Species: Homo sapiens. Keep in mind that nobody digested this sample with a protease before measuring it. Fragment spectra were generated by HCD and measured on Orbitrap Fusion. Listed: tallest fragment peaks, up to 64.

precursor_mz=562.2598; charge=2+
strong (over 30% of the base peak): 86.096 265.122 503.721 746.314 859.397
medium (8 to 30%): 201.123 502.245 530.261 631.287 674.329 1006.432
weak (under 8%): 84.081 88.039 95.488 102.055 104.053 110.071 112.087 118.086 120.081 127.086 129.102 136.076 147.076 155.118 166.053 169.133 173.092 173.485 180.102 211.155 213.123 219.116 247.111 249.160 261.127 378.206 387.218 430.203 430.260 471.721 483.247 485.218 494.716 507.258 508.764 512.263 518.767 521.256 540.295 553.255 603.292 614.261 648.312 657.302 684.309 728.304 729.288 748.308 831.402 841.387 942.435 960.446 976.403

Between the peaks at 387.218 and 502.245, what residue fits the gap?
Subtraction gives 115.027, which matches the residue mass of aspartate (D) (115.027).

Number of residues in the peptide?
9 residues long.

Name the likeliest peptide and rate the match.
RVMDEDIM(+15.99)V - confident

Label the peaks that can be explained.
86.096 immonium L/I
88.039 immonium D
102.055 immonium E
104.053 immonium M
112.087 immonium R-NH3
118.086 y1
201.123 y2-CH4SO
247.111 y2-H2O
261.127 int IM(+15.99)
265.122 y2
378.206 y3
387.218 b3
430.203 b7 2+
485.218 b4-NH3
494.716 b8-H2O 2+
502.245 b4
503.721 b8 2+
530.261 parent-CH4SO 2+
553.255 parent-H2O 2+
603.292 a5
614.261 b5-NH3
631.287 b5
728.304 b6-H2O
729.288 b6-NH3
746.314 b6
831.402 a7
841.387 b7-H2O
859.397 b7
942.435 b8-CH4SO
1006.432 b8

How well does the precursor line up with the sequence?
The expected m/z is 562.2597, making the error +0.1 ppm.

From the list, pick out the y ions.
y1, y2 and y3.